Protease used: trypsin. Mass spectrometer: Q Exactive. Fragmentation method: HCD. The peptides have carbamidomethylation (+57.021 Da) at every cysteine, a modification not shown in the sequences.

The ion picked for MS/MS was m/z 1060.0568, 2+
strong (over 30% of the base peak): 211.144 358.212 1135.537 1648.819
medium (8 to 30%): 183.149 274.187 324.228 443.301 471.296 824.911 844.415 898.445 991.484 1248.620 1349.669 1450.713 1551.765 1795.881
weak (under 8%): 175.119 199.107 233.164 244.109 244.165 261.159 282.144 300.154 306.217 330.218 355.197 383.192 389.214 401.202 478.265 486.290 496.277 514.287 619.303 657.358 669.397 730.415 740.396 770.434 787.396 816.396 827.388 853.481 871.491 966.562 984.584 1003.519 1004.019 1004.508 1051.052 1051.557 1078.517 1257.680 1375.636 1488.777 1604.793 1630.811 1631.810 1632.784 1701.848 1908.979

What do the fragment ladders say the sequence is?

A neutral mass of 2118.099 Da follows from the precursor at m/z 1060.0568 with charge 2+.

y ladder, read from the C-terminal end, beginning with water plus a proton (19.018):
y1 175.119: +156.101 = R
y2 274.187: +99.068 = V
y3 389.214: +115.027 = D
y5 619.303: +230.089 = a gap that may be E + T, or M + V (this step gives no order)
y7 844.415: +225.112 = a gap that may be P + Q (this step gives no order)
y8 991.484: +147.069 = F
y9 1078.517: +87.033 = S
y10 1135.537: +57.020 = G
y11 1248.620: +113.083 = L/I
y12 1349.669: +101.049 = T
y13 1450.713: +101.044 = T
y14 1551.765: +101.052 = T
y15 1648.819: +97.054 = P
y16 1795.881: +147.062 = F
y17 1908.979: +113.098 = L/I
Between the last y ion and the whole peptide (MH+): 210.13 = a gap that may be L/I + P (this step gives no order)

b series from the N-terminal end, starting value H+ (1.007):
b2 211.144: +210.137 = a gap that may be L/I + P (this step gives no order)
b3 324.228: +113.084 = L/I
b4 471.296: +147.068 = F
b6 669.397: +198.101 = a gap that may be P + T (this step gives no order)
b8 871.491: +202.094 = a gap that may be A + M, or T + T (this step gives no order)
b9 984.584: +113.093 = L/I

These steps get as far as [210.137 Da]LFPTTTLGSF[225.112 Da][230.089 Da]DVR, leaving the gaps open. L stands for leucine or isoleucine, which have the same mass.

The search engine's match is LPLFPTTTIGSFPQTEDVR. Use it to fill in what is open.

LP accounts for the 210.137 gap (calc. 210.137).
PQ accounts for the 225.112 gap (calc. 225.111).
TE accounts for the 230.089 gap (calc. 230.090).
Calculated mass 2118.100 Da; observed 2118.099 Da.

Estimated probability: 99%
Peaks accounted for:
1648.819: y15
1135.537: y10
211.144: b2
358.212: internal PLF
324.228: b3
443.301: a4
844.415: y7
274.187: y2
471.296: b4
1349.669: y12
1248.620: y11
183.149: a2
1450.713: y13
824.911: y15 2+
1551.765: y14
1795.881: y16
898.445: y16 2+
991.484: y8
1078.517: y9
1004.019: y18 2+ isotope
306.217: b3-H2O
1908.979: y17
1631.810: y15-H2O isotope
1630.811: y15-H2O
1003.519: y18 2+
175.119: y1
853.481: b8-H2O
401.202: internal PTTT
282.144: internal PTT-H2O
1051.557: prec-H2O 2+ isotope
389.214: y3
514.287: internal PTTTI
619.303: y5
261.159: internal LF
966.562: b9-H2O
871.491: b8
984.584: b9
1051.052: prec-H2O 2+
233.164: internal LF-CO
199.107: internal PT
827.388: y7-NH3
669.397: b6
300.154: internal PTT
816.396: y15-NH3 2+
657.358: internal PLFPTT
1257.680: b12-H2O